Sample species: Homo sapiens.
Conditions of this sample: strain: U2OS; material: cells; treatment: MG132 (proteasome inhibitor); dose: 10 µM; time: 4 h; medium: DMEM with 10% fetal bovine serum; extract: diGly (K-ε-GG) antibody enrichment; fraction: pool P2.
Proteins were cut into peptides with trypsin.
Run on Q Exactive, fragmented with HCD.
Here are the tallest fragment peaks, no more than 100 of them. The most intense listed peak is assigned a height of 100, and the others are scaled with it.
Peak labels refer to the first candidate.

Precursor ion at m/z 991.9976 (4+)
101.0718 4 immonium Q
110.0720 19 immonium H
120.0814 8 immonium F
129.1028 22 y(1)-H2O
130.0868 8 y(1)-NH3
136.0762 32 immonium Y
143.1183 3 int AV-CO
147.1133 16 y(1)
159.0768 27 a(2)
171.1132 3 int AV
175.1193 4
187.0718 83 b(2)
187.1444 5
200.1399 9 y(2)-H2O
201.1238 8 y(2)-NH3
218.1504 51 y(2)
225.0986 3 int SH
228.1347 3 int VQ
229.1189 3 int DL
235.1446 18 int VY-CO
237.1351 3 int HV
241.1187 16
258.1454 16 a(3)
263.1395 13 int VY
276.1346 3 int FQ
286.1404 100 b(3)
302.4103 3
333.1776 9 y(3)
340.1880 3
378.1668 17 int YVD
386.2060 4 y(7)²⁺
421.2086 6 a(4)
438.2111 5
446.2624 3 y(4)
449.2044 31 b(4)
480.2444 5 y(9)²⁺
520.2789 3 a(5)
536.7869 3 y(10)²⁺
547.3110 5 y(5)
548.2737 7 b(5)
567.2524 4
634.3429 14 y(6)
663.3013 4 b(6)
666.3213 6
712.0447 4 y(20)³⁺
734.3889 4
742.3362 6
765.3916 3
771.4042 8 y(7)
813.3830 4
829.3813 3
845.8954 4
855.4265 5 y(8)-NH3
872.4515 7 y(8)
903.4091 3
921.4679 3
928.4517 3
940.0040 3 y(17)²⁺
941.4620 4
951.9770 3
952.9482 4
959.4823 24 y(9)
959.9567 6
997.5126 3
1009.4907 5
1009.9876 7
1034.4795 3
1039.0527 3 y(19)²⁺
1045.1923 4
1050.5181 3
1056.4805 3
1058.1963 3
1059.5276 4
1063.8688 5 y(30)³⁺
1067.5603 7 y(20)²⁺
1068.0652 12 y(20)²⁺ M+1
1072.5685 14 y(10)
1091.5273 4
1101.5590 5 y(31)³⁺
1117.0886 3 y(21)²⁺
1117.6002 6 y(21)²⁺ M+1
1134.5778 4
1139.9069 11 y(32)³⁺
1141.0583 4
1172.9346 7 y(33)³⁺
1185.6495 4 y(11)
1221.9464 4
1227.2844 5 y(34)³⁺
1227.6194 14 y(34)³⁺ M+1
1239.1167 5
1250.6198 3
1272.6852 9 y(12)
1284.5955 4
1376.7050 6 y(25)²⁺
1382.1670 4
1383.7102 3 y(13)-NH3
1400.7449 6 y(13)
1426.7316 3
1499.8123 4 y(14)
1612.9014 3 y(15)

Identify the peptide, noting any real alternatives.
DAVYVDLGGSHVFQDEVGPTHELVQSLISTHSTIDAK
Assignment confidence: 0.99

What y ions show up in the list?
y1, y2, y3, y4, y5, y6, y7, y8, y9, y10, y11, y12, y13, y14, y15, y17, y19, y20, y21, y25, y30, y31, y32, y33 and y34.